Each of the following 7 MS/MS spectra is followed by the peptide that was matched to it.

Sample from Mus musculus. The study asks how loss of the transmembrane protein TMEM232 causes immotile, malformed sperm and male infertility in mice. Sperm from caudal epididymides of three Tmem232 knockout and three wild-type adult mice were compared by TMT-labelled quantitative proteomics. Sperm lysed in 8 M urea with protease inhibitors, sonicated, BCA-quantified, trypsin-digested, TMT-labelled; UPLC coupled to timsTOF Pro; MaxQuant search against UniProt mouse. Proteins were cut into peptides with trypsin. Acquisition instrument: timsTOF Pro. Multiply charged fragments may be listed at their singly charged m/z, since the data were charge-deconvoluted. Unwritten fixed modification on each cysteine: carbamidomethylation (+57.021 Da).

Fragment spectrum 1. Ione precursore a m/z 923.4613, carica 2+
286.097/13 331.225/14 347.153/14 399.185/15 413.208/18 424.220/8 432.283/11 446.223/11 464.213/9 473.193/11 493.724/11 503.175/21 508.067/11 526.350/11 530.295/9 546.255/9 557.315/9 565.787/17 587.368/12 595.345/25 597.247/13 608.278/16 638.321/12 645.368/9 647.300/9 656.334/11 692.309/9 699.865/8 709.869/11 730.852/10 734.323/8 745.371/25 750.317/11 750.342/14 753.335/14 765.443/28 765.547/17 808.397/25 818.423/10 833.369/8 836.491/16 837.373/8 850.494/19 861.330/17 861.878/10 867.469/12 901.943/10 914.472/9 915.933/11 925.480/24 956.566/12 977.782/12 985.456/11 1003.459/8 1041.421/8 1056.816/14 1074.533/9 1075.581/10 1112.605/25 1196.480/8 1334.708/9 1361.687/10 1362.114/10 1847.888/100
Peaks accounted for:
432.283  y4
595.345  y5 +Y
765.443  y7 +AV
836.491  y8 +A
1112.605  y10 +FE
647.300  b6
734.323  b7 +S
656.334  y12-NH3²⁺
413.208  b4-H2O
Candidate: TLSESESFEAAVYTLAK - highly likely
PTMs: none; Formula: C82H128N18O30; Protein: N-acylethanolamine-hydrolyzing acid amidase (Naaa, Q9D7V9); Observed mass: 1844.908 Da; Order not fixed by the main ion series: T1-E6, F8-E9, A11-V12, T14-K17

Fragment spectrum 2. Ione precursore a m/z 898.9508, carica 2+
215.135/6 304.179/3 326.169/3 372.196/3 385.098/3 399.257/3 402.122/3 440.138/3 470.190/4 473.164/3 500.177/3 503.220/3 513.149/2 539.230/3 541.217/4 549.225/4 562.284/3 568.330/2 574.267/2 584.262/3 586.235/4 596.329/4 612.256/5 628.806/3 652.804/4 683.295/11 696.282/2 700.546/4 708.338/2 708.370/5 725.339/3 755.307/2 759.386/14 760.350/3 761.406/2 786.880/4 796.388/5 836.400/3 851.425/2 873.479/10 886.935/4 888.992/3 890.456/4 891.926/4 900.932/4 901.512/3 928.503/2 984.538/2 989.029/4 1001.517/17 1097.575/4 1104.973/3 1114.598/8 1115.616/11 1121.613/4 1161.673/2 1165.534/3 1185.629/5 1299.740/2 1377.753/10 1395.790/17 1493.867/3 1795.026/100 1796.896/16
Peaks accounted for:
596.329  y5
759.386  y6 +Y
1001.517  y8 +EL
1114.598  y9 +L
1185.629  y10 +A
1395.790  y12 +PL
402.122  b4
612.256  b6 +PL
683.295  b7 +A
796.388  b8 +L
1097.575  y9-NH3
1377.753  y12-H2O
385.098  b4-NH3
584.262  a6
1796.896  precursor
326.169  internal DPL
Candidate: GDNDPLALELYQGHVR - highly likely
PTMs: none; Formula: C78H121N23O26; Protein: Slit homolog 3 protein (Slit3, Q9WVB4); Observed mass: 1795.887 Da; Order not fixed by the main ion series: G1-D4, P5-L6, E9-L10, Q12-R16

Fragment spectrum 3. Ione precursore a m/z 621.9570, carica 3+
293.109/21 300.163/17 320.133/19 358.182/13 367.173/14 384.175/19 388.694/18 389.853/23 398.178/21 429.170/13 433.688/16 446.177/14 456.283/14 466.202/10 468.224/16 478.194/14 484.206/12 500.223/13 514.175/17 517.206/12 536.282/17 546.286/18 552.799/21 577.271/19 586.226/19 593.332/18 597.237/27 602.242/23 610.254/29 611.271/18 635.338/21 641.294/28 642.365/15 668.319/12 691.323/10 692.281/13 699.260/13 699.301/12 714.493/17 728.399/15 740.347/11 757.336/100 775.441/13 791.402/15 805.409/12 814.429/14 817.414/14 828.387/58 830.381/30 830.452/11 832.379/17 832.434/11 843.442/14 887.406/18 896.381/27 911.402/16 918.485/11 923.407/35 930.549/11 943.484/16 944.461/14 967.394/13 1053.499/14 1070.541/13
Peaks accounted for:
757.336  y5
828.387  y6 +A
466.202  b4
597.237  b5 +M
398.178  b7²⁺ +TP
433.688  b8²⁺ +A
923.407  b9 +G
446.177  y3-NH3
691.323  y12-NH3²⁺
367.173  a3
Candidate: HQEAMTPAGLAFFQCR - highly likely
PTMs: only the fixed ones; Formula: C81H122N24O23S2; Protein: Large ribosomal subunit protein mL38 (Mrpl38, Q8K2M0); Observed mass: 1862.849 Da; Order not fixed by the main ion series: H1-A4, T6-P7, F12-R16

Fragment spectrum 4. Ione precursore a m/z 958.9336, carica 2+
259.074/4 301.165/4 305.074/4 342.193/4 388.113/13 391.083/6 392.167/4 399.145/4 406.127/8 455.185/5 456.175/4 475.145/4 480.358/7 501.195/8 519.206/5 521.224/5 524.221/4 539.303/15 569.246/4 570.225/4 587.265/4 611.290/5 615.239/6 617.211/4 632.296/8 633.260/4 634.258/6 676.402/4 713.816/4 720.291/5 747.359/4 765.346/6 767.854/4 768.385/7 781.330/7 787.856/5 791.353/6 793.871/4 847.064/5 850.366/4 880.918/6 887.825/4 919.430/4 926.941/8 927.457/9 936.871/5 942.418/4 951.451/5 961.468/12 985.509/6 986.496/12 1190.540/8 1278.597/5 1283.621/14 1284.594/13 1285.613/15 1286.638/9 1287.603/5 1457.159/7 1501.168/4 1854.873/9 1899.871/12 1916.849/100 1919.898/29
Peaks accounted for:
539.303  y4
985.509  y7 +PYW
1284.594  y10 +PDS
406.127  b3 +EM(ox)E
519.206  b4 +L
633.260  b5 +N
747.359  y12-H2O²⁺
259.074  b2-H2O
388.113  b3-H2O
501.195  b4-H2O
615.239  b5-H2O
781.330  b7-CH4SO
1916.849  precursor
Candidate: EM(ox)ELNPDSPYWHQVR - highly likely
PTMs: oxidation on M2; Formula: C84H121N23O27S; Protein: Putative phospholipase B-like 2 (Plbd2, Q3TCN2); Observed mass: 1915.853 Da; Order not fixed by the main ion series: E1-E3, P6-S8, P9-W11, H12-R15

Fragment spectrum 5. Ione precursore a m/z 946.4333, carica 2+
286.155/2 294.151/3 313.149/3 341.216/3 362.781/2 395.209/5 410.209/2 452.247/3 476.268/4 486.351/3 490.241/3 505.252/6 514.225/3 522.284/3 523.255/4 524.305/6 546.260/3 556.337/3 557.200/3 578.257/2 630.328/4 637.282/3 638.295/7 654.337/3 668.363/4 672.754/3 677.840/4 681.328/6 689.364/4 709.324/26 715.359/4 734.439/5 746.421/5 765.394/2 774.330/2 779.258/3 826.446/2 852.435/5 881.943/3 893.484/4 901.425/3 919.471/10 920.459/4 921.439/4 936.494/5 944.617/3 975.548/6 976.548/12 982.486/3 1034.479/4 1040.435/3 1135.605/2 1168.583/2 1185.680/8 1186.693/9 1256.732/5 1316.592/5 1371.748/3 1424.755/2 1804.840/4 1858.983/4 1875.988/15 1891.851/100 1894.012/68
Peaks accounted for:
522.284  y4
1040.435  y8
1316.592  y10 +LY
1804.840  y14
689.364  b6
852.435  b7 +Y
Candidate: SKLCSLYENDCIFDK - highly likely
PTMs: only the fixed ones; Formula: C81H126N20O28S2; Observed mass: 1890.852 Da; Order not fixed by the main ion series: K2-S5, E8-C11, I12-K15

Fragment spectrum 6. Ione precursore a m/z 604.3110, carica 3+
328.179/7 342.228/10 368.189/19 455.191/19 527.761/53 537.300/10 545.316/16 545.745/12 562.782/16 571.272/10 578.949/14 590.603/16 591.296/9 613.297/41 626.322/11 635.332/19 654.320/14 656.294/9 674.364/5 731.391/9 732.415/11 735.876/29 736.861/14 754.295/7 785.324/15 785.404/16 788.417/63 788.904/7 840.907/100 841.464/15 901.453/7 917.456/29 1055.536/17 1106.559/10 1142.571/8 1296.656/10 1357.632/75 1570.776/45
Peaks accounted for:
545.316  y4
731.391  y5 +W
788.417  y6 +G
917.456  y7 +E
527.761  y8²⁺ +H
571.272  y9²⁺ +S
1357.632  y11 +DT
785.404  y13²⁺ +VL
613.297  y10-NH3²⁺
840.907  y14-NH3²⁺
Candidate: LQVLDTSHEGWWLAR - almost certain
PTMs: none; Formula: C83H123N23O23; Observed mass: 1809.911 Da; Order not fixed by the main ion series: L1-Q2, V3-L4, D5-T6, W12-R15

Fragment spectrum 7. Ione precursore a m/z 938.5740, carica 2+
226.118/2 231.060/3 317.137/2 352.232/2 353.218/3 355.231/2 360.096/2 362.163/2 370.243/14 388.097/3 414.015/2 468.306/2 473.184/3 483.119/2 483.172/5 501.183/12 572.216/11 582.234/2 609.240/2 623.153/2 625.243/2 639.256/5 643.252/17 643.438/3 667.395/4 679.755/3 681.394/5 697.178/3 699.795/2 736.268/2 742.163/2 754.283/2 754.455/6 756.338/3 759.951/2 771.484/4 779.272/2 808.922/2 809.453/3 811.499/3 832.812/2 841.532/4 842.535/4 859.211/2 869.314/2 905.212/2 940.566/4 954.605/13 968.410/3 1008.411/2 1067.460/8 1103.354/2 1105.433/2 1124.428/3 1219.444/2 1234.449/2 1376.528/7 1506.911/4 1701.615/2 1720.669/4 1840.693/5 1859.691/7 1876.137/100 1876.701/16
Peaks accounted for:
841.532  y7
954.605  y8 +L
1506.911  y13
370.243  b3 +KQL
681.394  b6 +PDV
809.453  b7 +Q
352.232  b3-H2O
353.218  b3-NH3
1876.137  precursor
Candidate: KQLPDVQLLAQQLLLR - highly likely
PTMs: none; Formula: C85H150N24O23; Protein: Prostaglandin G/H synthase 1 (Ptgs1, P22437); Observed mass: 1875.133 Da; Order not fixed by the main ion series: K1-L3, P4-V6, A10-R16